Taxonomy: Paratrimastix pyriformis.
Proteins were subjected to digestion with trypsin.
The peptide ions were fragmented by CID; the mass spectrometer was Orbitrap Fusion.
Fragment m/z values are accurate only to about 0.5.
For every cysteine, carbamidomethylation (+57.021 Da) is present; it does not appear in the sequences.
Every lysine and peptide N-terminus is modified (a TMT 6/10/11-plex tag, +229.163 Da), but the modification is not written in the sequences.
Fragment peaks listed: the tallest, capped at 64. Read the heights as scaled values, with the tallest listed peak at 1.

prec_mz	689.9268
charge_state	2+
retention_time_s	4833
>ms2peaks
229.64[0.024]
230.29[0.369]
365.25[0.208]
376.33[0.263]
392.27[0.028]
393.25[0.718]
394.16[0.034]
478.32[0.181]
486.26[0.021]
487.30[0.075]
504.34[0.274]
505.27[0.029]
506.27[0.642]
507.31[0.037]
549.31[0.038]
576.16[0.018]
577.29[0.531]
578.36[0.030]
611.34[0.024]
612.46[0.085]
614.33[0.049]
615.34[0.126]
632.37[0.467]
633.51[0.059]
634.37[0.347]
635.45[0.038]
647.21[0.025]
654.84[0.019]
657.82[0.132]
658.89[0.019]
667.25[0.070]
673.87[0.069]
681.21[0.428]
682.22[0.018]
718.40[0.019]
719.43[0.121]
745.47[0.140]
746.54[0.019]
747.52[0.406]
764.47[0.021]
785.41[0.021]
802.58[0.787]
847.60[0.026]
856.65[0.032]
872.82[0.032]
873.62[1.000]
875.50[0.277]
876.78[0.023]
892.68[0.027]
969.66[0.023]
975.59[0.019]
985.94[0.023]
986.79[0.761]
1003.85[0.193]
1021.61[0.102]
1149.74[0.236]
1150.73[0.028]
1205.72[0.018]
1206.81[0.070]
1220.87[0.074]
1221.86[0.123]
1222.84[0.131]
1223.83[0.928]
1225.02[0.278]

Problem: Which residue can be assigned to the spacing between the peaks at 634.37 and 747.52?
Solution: Observed difference: 113.15. Matching residue: leucine or isoleucine (L/I). Residue mass: 113.08.

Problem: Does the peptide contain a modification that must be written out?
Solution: No.

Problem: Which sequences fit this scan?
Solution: YIAGIQQK - 0.99

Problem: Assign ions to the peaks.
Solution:
| m/z | ion |
|---|---|
| 376.33 | y1 |
| 504.34 | y2 |
| 632.37 | y3 |
| 745.47 | y4 |
| 802.58 | y5 |
| 873.62 | y6 |
| 986.79 | y7 |
| 393.25 | b1 |
| 506.27 | b2 |
| 577.29 | b3 |
| 634.37 | b4 |
| 747.52 | b5 |
| 875.50 | b6 |
| 486.26 | y2-H2O |
| 487.30 | y2-NH3 |
| 614.33 | y3-H2O |
| 615.34 | y3-NH3 |
| 785.41 | y5-NH3 |
| 856.65 | y6-NH3 |
| 969.66 | y7-NH3 |
| 365.25 | a1 |
| 478.32 | a2 |
| 549.31 | a3 |
| 719.43 | a5 |
| 847.60 | a6 |
| 681.21 | precursor-H2O++ |
| 394.16 | b1 isotope |
| 505.27 | y2 isotope |
| 507.31 | b2 isotope |
| 578.36 | b3 isotope |
| 633.51 | y3 isotope |
| 635.45 | b4 isotope |
| 746.54 | y4 isotope |

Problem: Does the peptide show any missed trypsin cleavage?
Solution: No site was missed.